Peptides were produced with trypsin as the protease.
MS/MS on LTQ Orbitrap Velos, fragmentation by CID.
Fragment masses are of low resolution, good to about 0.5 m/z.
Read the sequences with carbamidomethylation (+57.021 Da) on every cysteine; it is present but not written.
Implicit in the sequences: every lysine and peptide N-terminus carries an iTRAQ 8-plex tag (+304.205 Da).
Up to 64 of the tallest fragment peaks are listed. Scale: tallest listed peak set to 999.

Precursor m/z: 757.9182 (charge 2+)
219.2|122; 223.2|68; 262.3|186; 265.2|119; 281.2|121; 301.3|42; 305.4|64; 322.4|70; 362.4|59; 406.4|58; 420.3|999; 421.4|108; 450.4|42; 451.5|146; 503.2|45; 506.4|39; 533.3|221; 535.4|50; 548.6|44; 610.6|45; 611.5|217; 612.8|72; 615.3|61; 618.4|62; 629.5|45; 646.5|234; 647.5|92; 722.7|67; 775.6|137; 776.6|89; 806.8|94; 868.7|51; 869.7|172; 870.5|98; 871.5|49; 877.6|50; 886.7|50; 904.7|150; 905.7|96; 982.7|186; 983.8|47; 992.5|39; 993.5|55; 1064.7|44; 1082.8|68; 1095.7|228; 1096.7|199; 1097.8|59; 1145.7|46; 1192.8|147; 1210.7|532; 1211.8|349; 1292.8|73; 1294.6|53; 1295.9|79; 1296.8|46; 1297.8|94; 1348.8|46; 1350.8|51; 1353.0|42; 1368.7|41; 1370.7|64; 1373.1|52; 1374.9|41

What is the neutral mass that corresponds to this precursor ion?
Mass (neutral) 1513.822 Da, computed as (m/z − 1.00728) × 2.

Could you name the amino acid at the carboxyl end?
K, that is, lysine.

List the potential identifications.
DLLEECK [almost certain, 98%]

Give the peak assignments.
451.5	y1
611.5	y2
869.7	y4
982.7	y5
1095.7	y6
548.6	y6++
420.3	b1
533.3	b2
646.5	b3
775.6	b4
904.7	b5
1064.7	b6
629.5	b3-NH3
886.7	b5-H2O
421.4	b1 iso1
647.5	b3 iso1
776.6	b4 iso1
870.5	y4 iso1
905.7	b5 iso1
983.8	y5 iso1
1096.7	y6 iso1

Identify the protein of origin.
Ubiquitin carboxyl-terminal hydrolase 7 (Usp7, Q4VSI4, Rattus norvegicus), residues 921 to 927.